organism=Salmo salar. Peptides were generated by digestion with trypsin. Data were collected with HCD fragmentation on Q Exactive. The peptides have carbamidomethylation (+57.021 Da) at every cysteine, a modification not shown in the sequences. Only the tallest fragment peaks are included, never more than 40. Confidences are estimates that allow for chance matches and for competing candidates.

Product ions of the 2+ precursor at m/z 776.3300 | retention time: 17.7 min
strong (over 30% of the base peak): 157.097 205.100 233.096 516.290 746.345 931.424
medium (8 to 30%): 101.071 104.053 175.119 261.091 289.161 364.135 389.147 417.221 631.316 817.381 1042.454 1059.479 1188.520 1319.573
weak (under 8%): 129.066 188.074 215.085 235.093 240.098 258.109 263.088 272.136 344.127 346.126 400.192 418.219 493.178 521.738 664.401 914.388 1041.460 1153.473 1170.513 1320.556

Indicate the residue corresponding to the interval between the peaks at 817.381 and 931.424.
The interval measures 114.043 and matches asparagine (N), residue mass 114.043.

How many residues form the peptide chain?
Length: 13 residues.

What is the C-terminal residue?
It is arginine (R).

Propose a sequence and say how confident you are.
{"TMMEQNADDVQNR": 0.99}

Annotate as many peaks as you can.
- 101.071: imm Q
- 104.053: imm M
- 175.119: y1
- 205.100: a2
- 215.085: b2-H2O
- 233.096: b2
- 235.093: int MM-CO
- 240.098: int EQ-H2O
- 258.109: int EQ
- 261.091: int ME
- 263.088: int MM
- 272.136: y2-NH3
- 289.161: y2
- 346.126: b3-H2O
- 364.135: b3
- 389.147: int MEQ
- 400.192: y3-NH3
- 417.221: y3
- 493.178: b4
- 516.290: y4
- 521.738: y9-NH3²⁺
- 631.316: y5
- 746.345: y6
- 817.381: y7
- 914.388: y8-NH3
- 931.424: y8
- 1041.460: y9-H2O
- 1042.454: y9-NH3
- 1059.479: y9
- 1170.513: y10-H2O
- 1188.520: y10
- 1319.573: y11

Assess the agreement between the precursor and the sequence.
The calculated m/z equals 776.3299; accordingly, the error equals +0.1 ppm.

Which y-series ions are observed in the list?
y1, y2, y3, y4, y5, y6, y7, y8, y9, y10 and y11.